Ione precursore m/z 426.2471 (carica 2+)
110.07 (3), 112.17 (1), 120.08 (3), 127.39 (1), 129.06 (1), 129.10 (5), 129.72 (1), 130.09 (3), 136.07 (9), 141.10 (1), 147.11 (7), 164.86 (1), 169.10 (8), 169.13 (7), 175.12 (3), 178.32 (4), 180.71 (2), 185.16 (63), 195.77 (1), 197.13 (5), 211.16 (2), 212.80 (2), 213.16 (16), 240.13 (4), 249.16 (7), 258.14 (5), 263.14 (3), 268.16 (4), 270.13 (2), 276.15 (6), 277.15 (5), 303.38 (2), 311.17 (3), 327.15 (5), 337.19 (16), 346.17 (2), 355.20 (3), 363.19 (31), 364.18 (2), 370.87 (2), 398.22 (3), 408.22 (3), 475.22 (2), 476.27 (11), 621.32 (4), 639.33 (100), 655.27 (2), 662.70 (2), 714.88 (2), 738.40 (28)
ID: IVYLSEK
Certainty: 98%
Modified residues: none
Error: -0.4 ppm
Share of listed intensity explained: 75%
Labelled peaks:
639.33  y5
185.16  a2
363.19  y3
738.40  y6
213.16  b2
476.27  y4
136.07  immonium Y
147.11  y1
249.16  int(YL-CO)
276.15  y2
258.14  y2-H2O
277.15  int(YL)
129.10  y1-H2O
621.32  y5-H2O
130.09  y1-NH3
263.14  int(VY)
364.18  int(YLS)
346.17  int(YLS-H2O)

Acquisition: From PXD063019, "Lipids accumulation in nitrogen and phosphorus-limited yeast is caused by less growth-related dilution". Species listed for the study: Yarrowia lipolytica and Rhodotorula toruloides. Recorded for this sample: strain: IFO0880; material: cells; method: label-free data-dependent acquisition, Orbitrap Fusion Lumos. Protease for the digest: trypsin. Fragmentation type: HCD.